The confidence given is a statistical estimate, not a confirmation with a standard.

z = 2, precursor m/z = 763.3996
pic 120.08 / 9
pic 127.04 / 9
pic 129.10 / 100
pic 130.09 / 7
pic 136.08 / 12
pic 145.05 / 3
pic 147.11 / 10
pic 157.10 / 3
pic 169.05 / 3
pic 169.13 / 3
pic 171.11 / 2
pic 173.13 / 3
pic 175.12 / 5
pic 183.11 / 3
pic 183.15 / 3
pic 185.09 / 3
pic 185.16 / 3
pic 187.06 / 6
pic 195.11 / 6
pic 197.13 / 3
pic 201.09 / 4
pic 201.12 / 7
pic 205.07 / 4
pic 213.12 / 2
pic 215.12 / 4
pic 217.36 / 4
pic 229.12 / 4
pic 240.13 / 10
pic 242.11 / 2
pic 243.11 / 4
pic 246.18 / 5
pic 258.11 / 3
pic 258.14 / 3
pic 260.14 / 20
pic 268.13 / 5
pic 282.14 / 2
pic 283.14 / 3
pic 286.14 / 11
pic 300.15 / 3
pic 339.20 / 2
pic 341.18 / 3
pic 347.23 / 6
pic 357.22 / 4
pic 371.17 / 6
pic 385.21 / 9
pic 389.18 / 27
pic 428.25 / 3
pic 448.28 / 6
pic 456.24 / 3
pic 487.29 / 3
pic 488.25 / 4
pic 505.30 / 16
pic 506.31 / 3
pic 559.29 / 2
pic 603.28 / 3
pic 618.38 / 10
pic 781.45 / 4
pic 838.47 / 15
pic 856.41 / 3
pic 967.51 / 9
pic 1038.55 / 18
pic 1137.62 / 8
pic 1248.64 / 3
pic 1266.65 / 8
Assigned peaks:
- 147.11: y1 +K
- 246.18: y2 +V
- 347.23: y3 +T
- 448.28: y4 +T
- 505.30: y5 +G
- 618.38: y6 +L
- 781.45: y7 +Y
- 838.47: y8 +G
- 967.51: y9 +E
- 1038.55: y10 +A
- 1137.62: y11 +V
- 1266.65: y12 +E
- 260.14: b2 +MK
- 389.18: b3 +E
- 488.25: b4 +V
- 559.29: b5 +A
- 129.10: y1-18
- 130.09: y1-17
- 487.29: y5-18
- 1248.64: y12-18
- 243.11: b2-17
- 371.17: b3-18
- 171.11: VA internal
- 173.13: TV-28 internal
- 183.11: TV-18 internal
- 201.09: AE internal
- 201.12: TV internal
- 229.12: EV internal
- 282.14: EVA-18 internal
- 300.15: EVA internal
- 428.25: KEVA internal
- 136.08: imm(Y)
Best hit: MKEVAEGYLGTTVK (firm)
Calculated monoisotopic mass: 1524.7858 Da; Error: -0.7 ppm; Bond coverage: 12 of 13; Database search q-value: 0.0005; Residues the ladder does not order: M1-K2

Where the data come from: Cleavage enzyme: trypsin. Instrument = Q Exactive; fragmentation = HCD.